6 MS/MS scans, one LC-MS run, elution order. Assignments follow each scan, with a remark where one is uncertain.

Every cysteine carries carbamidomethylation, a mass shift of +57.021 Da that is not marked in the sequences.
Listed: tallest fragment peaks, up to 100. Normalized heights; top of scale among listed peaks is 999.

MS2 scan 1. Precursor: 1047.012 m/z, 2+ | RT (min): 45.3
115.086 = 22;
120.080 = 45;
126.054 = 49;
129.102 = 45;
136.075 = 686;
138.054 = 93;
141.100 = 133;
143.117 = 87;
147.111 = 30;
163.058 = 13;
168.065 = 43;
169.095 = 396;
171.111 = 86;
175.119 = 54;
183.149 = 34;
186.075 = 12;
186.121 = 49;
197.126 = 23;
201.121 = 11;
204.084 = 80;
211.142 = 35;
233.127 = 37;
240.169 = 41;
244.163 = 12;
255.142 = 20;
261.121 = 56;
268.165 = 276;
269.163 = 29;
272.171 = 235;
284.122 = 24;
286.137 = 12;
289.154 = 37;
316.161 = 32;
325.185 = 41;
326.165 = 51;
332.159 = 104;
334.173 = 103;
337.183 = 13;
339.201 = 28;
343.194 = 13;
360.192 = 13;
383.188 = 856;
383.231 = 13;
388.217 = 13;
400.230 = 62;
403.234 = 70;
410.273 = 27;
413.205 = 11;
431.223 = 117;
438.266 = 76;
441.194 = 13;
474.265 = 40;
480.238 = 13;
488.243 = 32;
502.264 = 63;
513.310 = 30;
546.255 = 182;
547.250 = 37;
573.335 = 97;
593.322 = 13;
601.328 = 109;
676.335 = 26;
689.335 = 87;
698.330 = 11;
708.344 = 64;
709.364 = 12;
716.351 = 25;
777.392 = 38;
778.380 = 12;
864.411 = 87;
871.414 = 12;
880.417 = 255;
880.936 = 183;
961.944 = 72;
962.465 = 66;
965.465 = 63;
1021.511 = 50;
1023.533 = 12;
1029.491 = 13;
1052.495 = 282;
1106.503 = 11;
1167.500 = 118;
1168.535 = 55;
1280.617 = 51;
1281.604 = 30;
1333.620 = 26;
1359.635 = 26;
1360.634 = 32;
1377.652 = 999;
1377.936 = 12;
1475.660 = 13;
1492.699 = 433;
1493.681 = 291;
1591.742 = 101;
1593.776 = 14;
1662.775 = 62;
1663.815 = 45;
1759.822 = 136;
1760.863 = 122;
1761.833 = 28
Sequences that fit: {"GIYPAVDPLDSTSTM[Dioxidation]LQPR": "probable, 90%"}
Modifications: dioxidation on M15
Protein: ATP synthase subunit beta, chloroplastic (atpB, P19366)
Precursor neutral mass: 2092.009 Da
Annotation: y1 (175.119); y2 (272.171); y3 (400.230); y4 (513.310); y5 (676.335); y6 (777.392); y7 (864.411); y8 (965.465); y9 (1052.495); y10 (1167.500); y11 (1280.617); y12 (1377.652); y12^2 (689.335); y13 (1492.699); y14 (1591.742); y15 (1662.775); y16 (1759.822); y16^2 (880.417); y17^2 (961.944); b2 (171.111); b3 (334.173); b4 (431.223); b5 (502.264); b6 (601.328); b7 (716.351); y2-NH3 (255.142); y12-H2O (1359.635); y12-NH3 (1360.634); y13-NH3 (1475.660); y16-H2O^2 (871.414); b3-H2O (316.161); b10-H2O (1023.533); a2 (143.117); a4 (403.234); a5 (474.265); a6 (573.335); internal PA-CO (141.100); internal PA (169.095); internal PL-CO (183.149); internal PL (211.142); internal YP-CO (233.127); internal YP (261.121); internal PAV (268.165); internal AVD (286.137); internal DPL (326.165); internal YPA (332.159); internal LQP (339.201); internal PAVD (383.188); internal DPLD (441.194); internal PAVDP (480.238); internal PAVDPL (593.322); imm Y (136.075)

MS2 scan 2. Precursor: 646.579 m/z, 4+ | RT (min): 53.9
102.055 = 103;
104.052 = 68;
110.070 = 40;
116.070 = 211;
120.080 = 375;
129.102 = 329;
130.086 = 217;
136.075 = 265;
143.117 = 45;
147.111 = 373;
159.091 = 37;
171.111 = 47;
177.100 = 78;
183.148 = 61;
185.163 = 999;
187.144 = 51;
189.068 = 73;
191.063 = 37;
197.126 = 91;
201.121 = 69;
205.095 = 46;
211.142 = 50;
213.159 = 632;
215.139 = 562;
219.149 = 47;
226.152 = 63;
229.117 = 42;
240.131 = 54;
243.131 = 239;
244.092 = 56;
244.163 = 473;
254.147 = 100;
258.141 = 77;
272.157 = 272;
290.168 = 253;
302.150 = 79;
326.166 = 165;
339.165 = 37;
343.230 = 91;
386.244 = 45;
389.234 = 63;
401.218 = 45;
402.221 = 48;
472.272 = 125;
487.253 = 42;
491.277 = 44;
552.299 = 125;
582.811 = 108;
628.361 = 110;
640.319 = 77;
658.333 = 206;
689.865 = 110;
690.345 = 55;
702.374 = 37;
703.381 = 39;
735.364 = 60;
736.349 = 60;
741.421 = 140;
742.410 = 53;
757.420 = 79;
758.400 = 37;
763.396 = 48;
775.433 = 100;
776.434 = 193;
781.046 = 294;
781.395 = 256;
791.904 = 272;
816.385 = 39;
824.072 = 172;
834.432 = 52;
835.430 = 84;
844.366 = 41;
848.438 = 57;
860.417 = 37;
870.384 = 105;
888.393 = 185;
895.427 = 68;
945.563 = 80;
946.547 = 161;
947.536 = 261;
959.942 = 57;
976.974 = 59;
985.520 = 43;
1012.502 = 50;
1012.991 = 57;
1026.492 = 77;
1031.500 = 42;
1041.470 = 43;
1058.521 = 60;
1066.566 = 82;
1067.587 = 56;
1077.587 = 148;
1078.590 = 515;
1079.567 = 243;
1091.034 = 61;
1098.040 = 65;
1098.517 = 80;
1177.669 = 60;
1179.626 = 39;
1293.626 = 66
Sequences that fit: {"LEGDRESTLGFVDLLRDDYVE[Methyl]K": "probable, 90%"}
Modifications: methylation on E21
Protein: Ribulose bisphosphate carboxylase large chain (rbcL, O03042)
Precursor neutral mass: 2582.287 Da
Annotation: y1 (147.111); y2 (290.168); y3 (389.234); y4 (552.299); y9^2 (582.811); y10^2 (640.319); y11^2 (689.865); y12^2 (763.396); y13^2 (791.904); y14^2 (848.438); y20^3 (781.046); y21^3 (824.072); b2 (243.131); b8 (888.393); b10 (1058.521); b19^2 (1098.040); y1-H2O (129.102); y1-NH3 (130.086); b8-H2O (870.384); b10-NH3 (1041.470); a2 (215.139); a3 (272.157); imm E (102.055); imm F (120.080); imm Y (136.075)

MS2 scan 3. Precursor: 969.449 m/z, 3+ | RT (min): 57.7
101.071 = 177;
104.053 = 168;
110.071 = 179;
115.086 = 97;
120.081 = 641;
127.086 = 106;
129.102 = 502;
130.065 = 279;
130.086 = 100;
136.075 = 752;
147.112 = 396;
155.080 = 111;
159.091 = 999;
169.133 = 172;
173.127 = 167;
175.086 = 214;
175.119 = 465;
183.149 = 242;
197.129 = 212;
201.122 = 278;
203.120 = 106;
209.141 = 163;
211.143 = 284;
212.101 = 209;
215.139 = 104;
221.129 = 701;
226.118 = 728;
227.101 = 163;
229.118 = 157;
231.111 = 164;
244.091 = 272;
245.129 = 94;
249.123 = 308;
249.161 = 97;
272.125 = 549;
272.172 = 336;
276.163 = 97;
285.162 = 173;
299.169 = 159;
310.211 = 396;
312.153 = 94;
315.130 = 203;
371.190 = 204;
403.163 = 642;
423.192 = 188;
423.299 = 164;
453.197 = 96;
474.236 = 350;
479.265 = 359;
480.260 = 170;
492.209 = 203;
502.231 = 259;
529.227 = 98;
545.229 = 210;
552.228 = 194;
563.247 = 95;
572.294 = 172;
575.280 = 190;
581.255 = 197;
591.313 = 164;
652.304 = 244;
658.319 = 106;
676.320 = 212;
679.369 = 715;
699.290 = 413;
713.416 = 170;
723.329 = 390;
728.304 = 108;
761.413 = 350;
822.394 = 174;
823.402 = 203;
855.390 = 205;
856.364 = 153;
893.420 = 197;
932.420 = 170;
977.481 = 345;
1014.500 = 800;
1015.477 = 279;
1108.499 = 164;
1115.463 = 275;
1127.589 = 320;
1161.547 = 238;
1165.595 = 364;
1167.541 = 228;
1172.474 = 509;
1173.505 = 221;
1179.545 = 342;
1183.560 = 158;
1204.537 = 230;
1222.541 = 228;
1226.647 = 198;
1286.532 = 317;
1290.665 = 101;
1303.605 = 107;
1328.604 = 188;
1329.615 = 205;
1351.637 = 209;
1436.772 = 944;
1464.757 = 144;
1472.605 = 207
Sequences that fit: {"TFNEALDTTQTVIWNGPM[Dioxidation]GVFEM[Oxidation]EK": "probable, 90%"}
Modifications: dioxidation on M18 and oxidation on M23
Protein: Phosphoglycerate kinase 1, chloroplastic (PGK1, Q9LD57)
Precursor neutral mass: 2905.325 Da
Annotation: y1 (147.112); y3 (423.192); y3^2 (212.101); y4 (552.228); y5 (699.290); y7 (855.390); y9 (1115.463); y10 (1172.474); y11 (1286.532); y12 (1472.605); y15^2 (893.420); y23^2 (1329.615); b2 (249.123); b4 (492.209); b5 (563.247); b6 (676.320); b11 (1222.541); y1-H2O (129.102); y1-NH3 (130.086); y2-NH3^2 (130.065); y10-CH4SO (1108.499); y12-NH3^2 (728.304); b2-H2O (231.111); b5-H2O (545.229); b6-H2O (658.319); b11-H2O (1204.537); b12-H2O (1303.605); a2 (221.129); internal NEA (315.130); imm Q (101.071); imm M (104.053); imm F (120.081); imm W (159.091)

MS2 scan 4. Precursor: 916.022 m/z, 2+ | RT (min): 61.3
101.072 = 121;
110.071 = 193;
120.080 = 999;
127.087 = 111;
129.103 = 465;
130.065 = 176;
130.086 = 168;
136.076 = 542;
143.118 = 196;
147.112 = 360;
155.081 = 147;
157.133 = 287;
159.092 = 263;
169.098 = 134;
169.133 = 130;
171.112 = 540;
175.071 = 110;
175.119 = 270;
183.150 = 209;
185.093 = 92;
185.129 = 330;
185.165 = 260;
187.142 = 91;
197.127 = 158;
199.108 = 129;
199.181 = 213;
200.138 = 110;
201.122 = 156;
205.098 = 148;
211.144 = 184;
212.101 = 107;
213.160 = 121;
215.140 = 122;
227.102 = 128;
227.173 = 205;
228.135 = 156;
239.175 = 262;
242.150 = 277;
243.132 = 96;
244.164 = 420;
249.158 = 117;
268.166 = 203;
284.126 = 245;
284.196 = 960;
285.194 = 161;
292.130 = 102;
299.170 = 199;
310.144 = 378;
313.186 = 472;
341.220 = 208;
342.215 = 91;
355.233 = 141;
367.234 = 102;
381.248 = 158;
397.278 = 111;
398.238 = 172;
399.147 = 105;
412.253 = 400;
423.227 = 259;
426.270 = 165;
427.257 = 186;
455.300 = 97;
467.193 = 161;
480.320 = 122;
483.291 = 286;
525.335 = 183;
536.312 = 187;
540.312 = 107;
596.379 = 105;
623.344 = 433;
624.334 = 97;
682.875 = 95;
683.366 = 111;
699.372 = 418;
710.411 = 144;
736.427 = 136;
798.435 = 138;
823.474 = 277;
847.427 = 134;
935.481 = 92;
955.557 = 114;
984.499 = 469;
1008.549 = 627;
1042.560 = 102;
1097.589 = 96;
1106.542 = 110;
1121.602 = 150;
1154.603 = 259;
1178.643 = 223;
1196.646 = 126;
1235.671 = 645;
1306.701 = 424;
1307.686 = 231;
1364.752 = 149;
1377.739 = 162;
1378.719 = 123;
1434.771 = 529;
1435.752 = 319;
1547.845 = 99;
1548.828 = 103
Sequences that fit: {"VAILGAAGGIGQSLSLLM[Dioxidation]K": "probable, 90%"}
Modifications: dioxidation on M18
Precursor neutral mass: 1830.029 Da
Annotation: y1 (147.112); y2 (310.144); y3 (423.227); y4 (536.312); y5 (623.344); y6 (736.427); y7 (823.474); y9 (1008.549); y10 (1121.602); y11 (1178.643); y12 (1235.671); y13 (1306.701); y14 (1377.739); y15 (1434.771); y16 (1547.845); b2 (171.112); b3 (284.196); b4 (397.278); b6 (525.335); b7 (596.379); b9 (710.411); y1-H2O (129.103); y1-NH3 (130.086); y2-H2O (292.130); a2 (143.118); internal GGI (228.135); internal LGA (242.150); internal IGQ (299.170); internal LGAA (313.186); internal AILG (355.233); imm Q (101.072)

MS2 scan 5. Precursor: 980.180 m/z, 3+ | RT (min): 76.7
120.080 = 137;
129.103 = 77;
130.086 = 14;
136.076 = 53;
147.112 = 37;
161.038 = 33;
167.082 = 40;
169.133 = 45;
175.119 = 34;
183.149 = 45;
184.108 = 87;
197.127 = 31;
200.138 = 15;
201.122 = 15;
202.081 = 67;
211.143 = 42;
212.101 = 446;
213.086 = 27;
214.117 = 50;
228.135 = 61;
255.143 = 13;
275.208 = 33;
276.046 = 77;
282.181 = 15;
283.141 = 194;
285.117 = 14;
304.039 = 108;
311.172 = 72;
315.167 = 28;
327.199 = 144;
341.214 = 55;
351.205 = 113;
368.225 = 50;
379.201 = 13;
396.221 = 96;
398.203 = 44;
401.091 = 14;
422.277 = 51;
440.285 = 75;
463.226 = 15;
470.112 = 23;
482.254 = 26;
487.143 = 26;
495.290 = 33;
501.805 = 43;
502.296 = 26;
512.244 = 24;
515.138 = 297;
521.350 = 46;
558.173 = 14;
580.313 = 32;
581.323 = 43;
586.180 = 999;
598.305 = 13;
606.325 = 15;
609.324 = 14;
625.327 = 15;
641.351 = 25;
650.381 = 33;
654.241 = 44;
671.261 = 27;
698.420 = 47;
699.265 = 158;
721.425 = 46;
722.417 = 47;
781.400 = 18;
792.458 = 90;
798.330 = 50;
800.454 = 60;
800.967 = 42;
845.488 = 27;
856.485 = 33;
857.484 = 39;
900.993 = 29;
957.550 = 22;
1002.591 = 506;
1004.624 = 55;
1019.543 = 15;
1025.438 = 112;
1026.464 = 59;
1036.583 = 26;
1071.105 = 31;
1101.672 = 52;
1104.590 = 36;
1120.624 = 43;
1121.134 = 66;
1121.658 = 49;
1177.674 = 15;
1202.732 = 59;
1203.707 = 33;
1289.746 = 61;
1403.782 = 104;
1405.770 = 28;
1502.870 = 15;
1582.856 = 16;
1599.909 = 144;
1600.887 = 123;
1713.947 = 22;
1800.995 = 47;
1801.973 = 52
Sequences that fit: {"CCPN[Ammonia-loss]AIVNLISNPVNSTVPIAAEVFKK": "likely, 70%"}
Precursor neutral mass: 2937.518 Da
Annotation: y1 (147.112); y2 (275.208); y3 (422.277); y4 (521.350); y5 (650.381); y6 (721.425); y7 (792.458); y9 (1002.591); y9^2 (501.805); y10 (1101.672); y11 (1202.732); y12 (1289.746); y13 (1403.782); y14 (1502.870); y15 (1599.909); y15^2 (800.454); y16 (1713.947); y16^2 (857.484); y17 (1800.995); y17^2 (900.993); y18^2 (957.550); y20^2 (1071.105); y21^2 (1120.624); b4 (515.138); b5 (586.180); b6 (699.265); b7 (798.330); b9 (1025.438); y1-H2O (129.103); y1-NH3 (130.086); y15-NH3 (1582.856); y23-H2O^2 (1203.707); a4 (487.143); a6 (671.261); internal PV-CO (169.133); internal PI-CO (183.149); internal NP-CO (184.108); internal PV (197.127); internal NL-CO (200.138); internal IS (201.122); internal SN (202.081); internal PI (211.143); internal NP (212.101); internal VN (214.117); internal NL (228.135); internal PIA (282.181); internal NPV (311.172); internal ISN (315.167); internal PN[Ammonia-loss]AI (379.201); internal SNPV (398.203); internal IVNL (440.285); imm F (120.080); y21^2 M+1 (1121.134)

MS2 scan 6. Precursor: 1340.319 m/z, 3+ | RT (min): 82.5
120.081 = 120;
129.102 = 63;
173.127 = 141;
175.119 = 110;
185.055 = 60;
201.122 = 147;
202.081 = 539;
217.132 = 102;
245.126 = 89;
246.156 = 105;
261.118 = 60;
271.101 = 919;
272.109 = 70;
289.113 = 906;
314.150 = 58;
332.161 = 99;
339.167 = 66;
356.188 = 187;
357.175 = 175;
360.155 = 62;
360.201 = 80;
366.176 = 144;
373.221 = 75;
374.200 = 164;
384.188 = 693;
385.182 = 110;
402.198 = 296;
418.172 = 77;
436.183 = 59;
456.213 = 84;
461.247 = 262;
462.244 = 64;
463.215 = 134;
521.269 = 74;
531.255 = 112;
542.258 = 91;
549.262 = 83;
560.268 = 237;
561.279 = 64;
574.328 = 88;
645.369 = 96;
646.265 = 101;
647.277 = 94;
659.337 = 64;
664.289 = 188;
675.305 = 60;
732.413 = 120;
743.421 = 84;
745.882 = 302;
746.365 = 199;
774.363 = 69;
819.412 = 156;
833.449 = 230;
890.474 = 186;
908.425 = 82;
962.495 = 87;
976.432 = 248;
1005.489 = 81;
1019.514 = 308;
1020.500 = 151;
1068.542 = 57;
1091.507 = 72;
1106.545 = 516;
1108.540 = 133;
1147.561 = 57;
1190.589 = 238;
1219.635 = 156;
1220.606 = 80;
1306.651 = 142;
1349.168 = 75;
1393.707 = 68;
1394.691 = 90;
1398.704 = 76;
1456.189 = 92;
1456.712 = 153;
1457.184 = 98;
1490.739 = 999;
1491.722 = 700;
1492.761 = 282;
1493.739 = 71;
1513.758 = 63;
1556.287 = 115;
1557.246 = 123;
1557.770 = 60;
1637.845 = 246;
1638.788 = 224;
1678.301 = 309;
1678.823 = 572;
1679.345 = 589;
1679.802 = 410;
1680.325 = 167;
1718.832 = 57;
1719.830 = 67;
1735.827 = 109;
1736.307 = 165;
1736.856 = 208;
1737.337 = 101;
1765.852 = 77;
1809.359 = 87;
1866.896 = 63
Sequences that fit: {"SNSIFDPFSLDVW[Oxidation]DPFKELQFPSSLSGETSAITNAR": "likely, 65%"}
Precursor neutral mass: 4017.935 Da
Annotation: y1 (175.119); y2 (246.156); y3 (360.201); y4 (461.247); y5 (574.328); y6 (645.369); y7 (732.413); y8 (833.449); y9 (962.495); y10 (1019.514); y11 (1106.545); y12 (1219.635); y13 (1306.651); y14 (1393.707); y15 (1490.739); y15^2 (745.882); y16 (1637.845); y16^2 (819.412); y17 (1765.852); y20^2 (1068.542); y22^2 (1190.589); y24^2 (1349.168); y25^2 (1398.704); y26^2 (1456.189); y28^2 (1556.287); y30^2 (1678.301); y31^2 (1735.827); y32^2 (1809.359); b2 (202.081); b3 (289.113); b4 (402.198); b5 (549.262); b6 (664.289); b8 (908.425); b10 (1108.540); b25^2 (1457.184); b2-NH3 (185.055); b3-H2O (271.101); b4-H2O (384.188); b5-H2O (531.255); b6-NH3 (647.277); b10-NH3 (1091.507); b26-H2O^2 (1491.722); a3 (261.118); a5 (521.269); internal SI-CO (173.127); internal SI (201.122); internal PF-CO (217.132); internal PF (245.126); internal PFS-H2O (314.150); internal PFS (332.161); internal FDP (360.155); internal PFK (373.221); internal PFSLD (560.268); internal PFSLDV (659.337); imm F (120.081)

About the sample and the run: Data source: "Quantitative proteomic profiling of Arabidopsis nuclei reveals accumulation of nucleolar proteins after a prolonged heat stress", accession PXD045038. Sampled organism(s): Arabidopsis thaliana. The study asks how heat stress changes the nuclear proteome of Arabidopsis seedlings. Nuclei were isolated from 15-day-old Col-0 seedlings at 22 °C, after 37 °C for 4 h or 24 h, and after 24 h recovery at 22 °C, with three biological replicates each, and analysed by label-free quantification. Experimental condition: strain: Col-0; material: seedling nuclei; time: 15-day-old seedlings; medium: MS medium with 1% sucrose; extract: nuclear protein extract. The protease used was trypsin. The peptides were measured on Q Exactive Plus.